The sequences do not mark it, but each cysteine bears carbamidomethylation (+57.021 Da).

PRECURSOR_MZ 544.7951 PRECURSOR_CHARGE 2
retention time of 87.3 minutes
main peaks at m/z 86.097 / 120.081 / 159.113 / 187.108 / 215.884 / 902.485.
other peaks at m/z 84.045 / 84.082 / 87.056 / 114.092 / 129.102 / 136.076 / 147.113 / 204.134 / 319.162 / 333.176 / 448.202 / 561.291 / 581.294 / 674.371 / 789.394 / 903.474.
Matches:
1) SVLDLLDGEK: very high
Modifications: none; Chemical formula: C47H81N11O18; Matched intensity: 70%; Bonds covered: 7 of 9; Source protein: ATP-dependent DNA helicase RecG (recG, A0AAX1K265); Location: 47-56; Taxon: Streptococcus mutans; Measured neutral mass: 1087.576 Da
Ion assignments: imm. E-H2O 84.045; imm. K-NH3 84.082; imm. L/I 86.097; y1-H2O 129.102; y1 147.113; a2 159.113; b2 187.108; y3 333.176; y4 448.202; y5 561.291; y6 674.371; y7 789.394; y8 902.485

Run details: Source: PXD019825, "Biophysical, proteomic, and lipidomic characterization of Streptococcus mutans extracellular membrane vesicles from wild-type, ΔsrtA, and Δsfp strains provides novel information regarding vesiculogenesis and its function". Sample: Streptococcus mutans serotype C. Experimental condition: material: cytoplasmic membrane; medium: Terleckyj defined medium; genotype: sfp deletion. Protein digestion was performed with trypsin. MS instrument: Q Exactive HF.